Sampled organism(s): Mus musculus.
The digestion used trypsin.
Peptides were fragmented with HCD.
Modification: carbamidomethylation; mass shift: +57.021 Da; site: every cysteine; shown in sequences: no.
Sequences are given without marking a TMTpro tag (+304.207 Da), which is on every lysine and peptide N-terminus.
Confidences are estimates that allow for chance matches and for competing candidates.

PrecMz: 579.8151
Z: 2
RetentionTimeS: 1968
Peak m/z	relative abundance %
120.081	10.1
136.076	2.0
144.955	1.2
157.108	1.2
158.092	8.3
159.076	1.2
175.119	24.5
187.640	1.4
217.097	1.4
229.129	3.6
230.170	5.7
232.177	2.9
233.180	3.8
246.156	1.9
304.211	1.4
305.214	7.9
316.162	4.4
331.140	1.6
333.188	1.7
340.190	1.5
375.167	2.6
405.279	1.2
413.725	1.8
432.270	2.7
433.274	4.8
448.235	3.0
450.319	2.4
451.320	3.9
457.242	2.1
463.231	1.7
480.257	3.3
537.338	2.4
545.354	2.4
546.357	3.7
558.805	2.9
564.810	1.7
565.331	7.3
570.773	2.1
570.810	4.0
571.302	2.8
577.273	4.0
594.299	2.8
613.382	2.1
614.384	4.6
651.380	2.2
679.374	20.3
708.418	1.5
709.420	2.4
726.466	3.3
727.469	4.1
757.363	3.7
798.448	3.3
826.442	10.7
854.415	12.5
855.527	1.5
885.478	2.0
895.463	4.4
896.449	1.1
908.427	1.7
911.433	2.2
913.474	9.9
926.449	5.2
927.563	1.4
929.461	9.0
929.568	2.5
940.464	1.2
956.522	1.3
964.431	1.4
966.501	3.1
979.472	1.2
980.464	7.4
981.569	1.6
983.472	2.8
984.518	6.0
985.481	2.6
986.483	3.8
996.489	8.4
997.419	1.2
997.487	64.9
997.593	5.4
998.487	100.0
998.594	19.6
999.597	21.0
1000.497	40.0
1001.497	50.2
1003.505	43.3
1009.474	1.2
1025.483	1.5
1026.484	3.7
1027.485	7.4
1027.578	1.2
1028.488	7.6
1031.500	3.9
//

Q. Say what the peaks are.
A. y1 175.12 | b3 679.37 | b4 826.44 | F immonium 120.08 | b5 913.47 | y1-NH3 158.09 | tag ion 305.21 | b2 565.33 | b6 984.52 | b5-H2O 895.46 | y3-NH3 316.16 | y5-NH3 577.27 | p-H2O^2 570.81 | y6 757.36 | y2-NH3 229.13 | a4 798.45 | y4 480.26 | b6-H2O 966.50 | y5 594.30 | p-NH3^2 571.30 | a2 537.34 | a3 651.38 | a5 885.48 | Y immonium 136.08 | y2 246.16 | y3 333.19 | y4-NH3 463.23 | a6 956.52 | y1-H2O 157.11 | b5-NH3 896.45

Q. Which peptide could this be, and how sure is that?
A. PYNFSAR
Estimated probability: 99%
Other contenders: nothing close

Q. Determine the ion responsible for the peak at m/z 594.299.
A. The signal at m/z 594.299 corresponds to y5, namely the last 5 residues (NFSAR), charge 1+.

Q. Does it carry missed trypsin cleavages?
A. Missed sites: 0.